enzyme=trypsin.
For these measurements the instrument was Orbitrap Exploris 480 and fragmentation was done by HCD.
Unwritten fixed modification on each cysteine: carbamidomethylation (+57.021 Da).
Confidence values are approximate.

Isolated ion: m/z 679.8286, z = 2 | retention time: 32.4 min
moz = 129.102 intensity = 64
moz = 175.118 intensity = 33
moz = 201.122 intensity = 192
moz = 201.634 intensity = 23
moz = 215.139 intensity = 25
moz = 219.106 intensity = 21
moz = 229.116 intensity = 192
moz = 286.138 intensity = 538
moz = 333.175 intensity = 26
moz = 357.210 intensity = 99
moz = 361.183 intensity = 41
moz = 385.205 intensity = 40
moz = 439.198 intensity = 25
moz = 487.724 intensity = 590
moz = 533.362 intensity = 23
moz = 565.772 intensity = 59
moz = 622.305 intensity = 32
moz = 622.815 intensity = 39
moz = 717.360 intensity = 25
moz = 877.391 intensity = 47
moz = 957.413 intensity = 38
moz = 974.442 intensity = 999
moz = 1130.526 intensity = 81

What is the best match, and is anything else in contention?
DIGVPCNNKGER
Match confidence: 99%

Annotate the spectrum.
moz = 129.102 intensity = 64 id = ?
moz = 175.118 intensity = 33 id = y1
moz = 201.122 intensity = 192 id = a2
moz = 201.634 intensity = 23 id = ?
moz = 215.139 intensity = 25 id = ?
moz = 219.106 intensity = 21 id = ?
moz = 229.116 intensity = 192 id = b2
moz = 286.138 intensity = 538 id = b3
moz = 333.175 intensity = 26 id = ?
moz = 357.210 intensity = 99 id = a4
moz = 361.183 intensity = 41 id = y3
moz = 385.205 intensity = 40 id = b4
moz = 439.198 intensity = 25 id = y7 2+
moz = 487.724 intensity = 590 id = y8 2+
moz = 533.362 intensity = 23 id = ?
moz = 565.772 intensity = 59 id = y10 2+
moz = 622.305 intensity = 32 id = y11 2+
moz = 622.815 intensity = 39 id = ?
moz = 717.360 intensity = 25 id = y6
moz = 877.391 intensity = 47 id = y7
moz = 957.413 intensity = 38 id = y8-NH3
moz = 974.442 intensity = 999 id = y8
moz = 1130.526 intensity = 81 id = y10

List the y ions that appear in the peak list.
y1, y3, y6, y7, y8, y10 and y11.